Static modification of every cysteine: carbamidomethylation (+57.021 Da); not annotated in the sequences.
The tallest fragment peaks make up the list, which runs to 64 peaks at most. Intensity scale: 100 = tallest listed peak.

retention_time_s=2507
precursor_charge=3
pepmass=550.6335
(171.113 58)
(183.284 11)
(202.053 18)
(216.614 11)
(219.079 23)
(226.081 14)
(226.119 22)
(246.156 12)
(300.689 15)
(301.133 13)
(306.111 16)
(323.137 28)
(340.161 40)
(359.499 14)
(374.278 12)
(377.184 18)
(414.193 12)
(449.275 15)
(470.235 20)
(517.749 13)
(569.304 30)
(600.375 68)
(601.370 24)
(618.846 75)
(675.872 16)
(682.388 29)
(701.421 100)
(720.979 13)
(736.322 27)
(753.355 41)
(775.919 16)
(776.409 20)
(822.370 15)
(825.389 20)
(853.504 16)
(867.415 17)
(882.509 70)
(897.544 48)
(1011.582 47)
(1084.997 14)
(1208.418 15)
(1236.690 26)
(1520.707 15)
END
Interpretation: VAENPQNPVTPEKVK (99%)
Precursor error: +0.1 ppm
Share of listed intensity explained: 56%
Cleavages seen: 9 of 14
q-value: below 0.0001
Protein: Cytochrome c peroxidase (cpx, O66533)
Position in protein: 40-54
Organism: Aquifex aeolicus
Neutral mass: 1648.879 Da
Order not fixed by the main ion series: P5-Q6, P8-V9, P11-E12, K13-K15
Annotation: y6 (701.421); y11++ (618.846); y5 (600.375); b2 (171.113); y8 (897.544); y9 (1011.582); b7 (753.355); int(NPQ) (340.161); b7-NH3 (736.322); y11 (1236.690); int(PQ) (226.119); y14++ (775.919); y12++ (675.872); y8++ (449.275); y5++ (300.689); b4 (414.193); y3 (374.278)
Probably mixed in: AM(ox)SLIVHEGK, charge 2, m/z 550.79; its peaks: b2 (219.079); b3 (306.111); y4 (470.235); y5 (569.304); y6 (682.388); y8 (882.509)

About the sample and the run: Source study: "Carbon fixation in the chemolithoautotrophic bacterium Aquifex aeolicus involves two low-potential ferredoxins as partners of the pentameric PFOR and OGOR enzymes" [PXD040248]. The sample was obtained from Aquifex aeolicus. Conditions of this sample: strain: VF5; material: cells; medium: SME mineral medium with H2/CO2 and thiosulfate; time: late exponential phase; extract: soluble fraction. The digestion used trypsin. Fragment spectra were generated by HCD and measured on Q Exactive.